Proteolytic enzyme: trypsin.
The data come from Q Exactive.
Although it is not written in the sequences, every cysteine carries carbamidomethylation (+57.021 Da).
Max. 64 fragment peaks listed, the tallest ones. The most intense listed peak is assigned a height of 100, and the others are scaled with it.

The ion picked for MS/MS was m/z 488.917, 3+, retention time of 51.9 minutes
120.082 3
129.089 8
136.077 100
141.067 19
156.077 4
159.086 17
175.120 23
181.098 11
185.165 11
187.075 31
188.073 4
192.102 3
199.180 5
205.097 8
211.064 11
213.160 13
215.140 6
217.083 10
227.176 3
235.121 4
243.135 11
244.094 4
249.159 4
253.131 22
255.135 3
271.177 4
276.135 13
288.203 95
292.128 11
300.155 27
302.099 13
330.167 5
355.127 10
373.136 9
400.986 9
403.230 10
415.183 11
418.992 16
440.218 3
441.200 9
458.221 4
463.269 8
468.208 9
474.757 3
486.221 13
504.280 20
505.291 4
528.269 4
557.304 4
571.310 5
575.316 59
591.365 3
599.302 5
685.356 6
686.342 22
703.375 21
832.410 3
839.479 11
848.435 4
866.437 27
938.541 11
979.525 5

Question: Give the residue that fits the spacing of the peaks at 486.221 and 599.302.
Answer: Spacing 113.081 -> leucine or isoleucine (L/I), residue mass 113.084.

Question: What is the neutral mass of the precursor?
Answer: (m/z − 1.00728) × 3 = 1463.729 Da.

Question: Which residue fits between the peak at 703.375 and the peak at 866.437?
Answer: Observed 163.062, residue mass 163.063, matched to tyrosine (Y).

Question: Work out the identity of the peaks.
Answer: 136.077 = imm(Y); 175.120 = y1; 199.180 = internal LI-CO; 215.140 = internal EL-CO; 217.083 = internal TD; 227.176 = internal LI; 243.135 = internal EL; 244.094 = b3; 271.177 = y2-NH3; 288.203 = y2; 292.128 = internal YQ; 300.155 = internal GEL; 302.099 = internal DGE; 330.167 = internal TDL; 355.127 = b4-H2O; 373.136 = b4; 403.230 = y3; 415.183 = internal DGEL; 468.208 = b5-H2O; 486.221 = b5; 504.280 = y4; 557.304 = y5-H2O; 571.310 = a6; 575.316 = y5; 599.302 = b6; 686.342 = y6-NH3; 703.375 = y6; 848.435 = y7-H2O; 866.437 = y7; 979.525 = y8

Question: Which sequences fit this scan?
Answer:
#1 ADGELIYQATDLR 0.99

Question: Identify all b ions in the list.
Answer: b3, b4, b5 and b6.

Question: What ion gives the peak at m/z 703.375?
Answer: The annotation at m/z 703.375 is y6, which stands for the last 6 residues (QATDLR), charge 1+.

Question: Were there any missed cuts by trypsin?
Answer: There are none.